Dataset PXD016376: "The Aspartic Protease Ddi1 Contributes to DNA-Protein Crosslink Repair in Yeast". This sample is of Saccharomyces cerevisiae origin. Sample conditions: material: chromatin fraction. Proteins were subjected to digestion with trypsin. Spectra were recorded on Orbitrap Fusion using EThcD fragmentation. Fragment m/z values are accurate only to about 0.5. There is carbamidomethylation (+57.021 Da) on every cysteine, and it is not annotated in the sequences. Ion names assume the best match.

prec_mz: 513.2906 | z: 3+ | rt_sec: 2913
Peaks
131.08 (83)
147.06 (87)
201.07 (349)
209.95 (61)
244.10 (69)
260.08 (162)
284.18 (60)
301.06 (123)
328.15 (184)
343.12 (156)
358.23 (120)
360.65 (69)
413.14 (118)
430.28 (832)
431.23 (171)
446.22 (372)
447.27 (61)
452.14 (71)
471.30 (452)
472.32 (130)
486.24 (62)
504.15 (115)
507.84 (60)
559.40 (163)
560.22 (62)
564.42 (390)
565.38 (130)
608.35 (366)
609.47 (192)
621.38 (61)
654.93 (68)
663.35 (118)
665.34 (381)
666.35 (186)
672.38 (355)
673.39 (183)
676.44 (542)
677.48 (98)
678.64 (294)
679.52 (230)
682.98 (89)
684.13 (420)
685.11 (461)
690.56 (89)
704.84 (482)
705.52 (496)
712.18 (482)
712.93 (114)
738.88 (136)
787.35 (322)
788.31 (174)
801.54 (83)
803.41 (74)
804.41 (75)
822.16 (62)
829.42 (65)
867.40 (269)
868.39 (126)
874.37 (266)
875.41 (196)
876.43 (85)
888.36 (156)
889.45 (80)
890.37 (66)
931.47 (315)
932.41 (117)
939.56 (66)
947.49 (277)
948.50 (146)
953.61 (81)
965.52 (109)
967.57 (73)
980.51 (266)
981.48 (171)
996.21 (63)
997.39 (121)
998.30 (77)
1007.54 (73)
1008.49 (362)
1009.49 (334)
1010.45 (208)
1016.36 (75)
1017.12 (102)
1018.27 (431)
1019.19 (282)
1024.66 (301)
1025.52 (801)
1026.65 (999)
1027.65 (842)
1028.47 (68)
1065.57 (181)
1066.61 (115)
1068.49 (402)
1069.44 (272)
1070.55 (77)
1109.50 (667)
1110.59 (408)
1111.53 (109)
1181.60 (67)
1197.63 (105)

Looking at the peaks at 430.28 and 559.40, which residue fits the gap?
The two peaks differ by 129.12; this matches glutamate (E), residue mass 129.04.

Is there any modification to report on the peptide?
No, none.

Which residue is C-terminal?
Lysine [K].

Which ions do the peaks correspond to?
147.06 (y1 +K); 260.08 (y2 +L); 446.22 (y4 +SV); 803.41 (y7 +DIE); 947.49 (y9 +GS); 1197.63 (y11 +IH); 131.08 (z1 +K); 244.10 (z2 +L); 343.12 (z3 +V); 430.28 (z4 +S); 559.40 (z5 +E); 672.38 (z6 +I); 787.35 (z7 +D); 874.37 (z8 +S); 931.47 (z9 +G); 1068.49 (z10 +H); 1181.60 (z11 +I); 676.44 (z13(2+) +LG); 712.18 (z14(2+) +A); 284.18 (b3 +VAL); 301.06 (c3 +VAL); 358.23 (c4 +G); 471.30 (c5 +I); 608.35 (c6 +H); 665.34 (c7 +G); 867.40 (c9 +SD); 980.51 (c10 +I); 1109.50 (c11 +E); 704.84 (c14(2+) +SVL)

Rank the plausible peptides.
VALGIHGSDIESVLK
Match confidence: firm, 99%

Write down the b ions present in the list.
b3.

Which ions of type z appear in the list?
z1, z2, z3, z4, z5, z6, z7, z8, z9, z10, z11, z13 and z14.

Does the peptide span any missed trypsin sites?
Zero.

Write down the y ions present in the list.
y1, y2, y4, y7, y9 and y11.